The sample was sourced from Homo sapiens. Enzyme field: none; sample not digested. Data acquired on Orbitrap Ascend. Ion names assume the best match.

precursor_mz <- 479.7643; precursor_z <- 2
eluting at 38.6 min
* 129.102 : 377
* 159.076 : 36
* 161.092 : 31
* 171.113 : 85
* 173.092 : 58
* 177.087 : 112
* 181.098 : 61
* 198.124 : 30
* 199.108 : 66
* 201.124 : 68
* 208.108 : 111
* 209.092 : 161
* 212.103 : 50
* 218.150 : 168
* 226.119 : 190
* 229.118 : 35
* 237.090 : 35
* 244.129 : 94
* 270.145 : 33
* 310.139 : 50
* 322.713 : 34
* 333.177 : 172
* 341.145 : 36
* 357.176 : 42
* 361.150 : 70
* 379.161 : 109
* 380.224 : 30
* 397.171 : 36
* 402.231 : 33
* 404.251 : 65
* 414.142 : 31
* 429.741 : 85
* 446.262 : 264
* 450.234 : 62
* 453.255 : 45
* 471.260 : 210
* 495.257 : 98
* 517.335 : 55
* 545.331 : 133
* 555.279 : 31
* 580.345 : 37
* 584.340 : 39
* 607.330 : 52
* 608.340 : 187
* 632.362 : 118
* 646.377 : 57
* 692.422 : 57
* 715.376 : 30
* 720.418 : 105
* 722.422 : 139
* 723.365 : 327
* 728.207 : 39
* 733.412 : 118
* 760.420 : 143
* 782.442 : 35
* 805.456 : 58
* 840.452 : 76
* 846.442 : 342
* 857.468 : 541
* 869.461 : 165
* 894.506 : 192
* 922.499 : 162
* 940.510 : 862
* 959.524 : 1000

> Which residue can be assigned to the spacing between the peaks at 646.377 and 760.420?
It works out to 114.043, which fits asparagine (N) (residue mass 114.043).

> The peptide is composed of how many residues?
Length: 9 residues.

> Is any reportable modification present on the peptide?
No modifications to list.

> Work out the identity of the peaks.
177.09 y2 +SA
404.25 y4 +KV
517.34 y5 +I
646.38 y6 +E
760.42 y7 +N
857.47 y8 +P
199.11 b2 +TP
555.28 b5 +NEI
782.44 b7 +KV
159.08 y2-H2O
840.45 y8-NH3
181.10 b2-H2O
171.11 a2

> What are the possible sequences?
{"TPNEIKVSA": 0.99}
Probable co-eluting peptide: QPTSVLDKA (2+), giving y2 218.15, b2 226.12, y3 333.18, y4 446.26, y5 545.33, y6 632.36, y7 733.41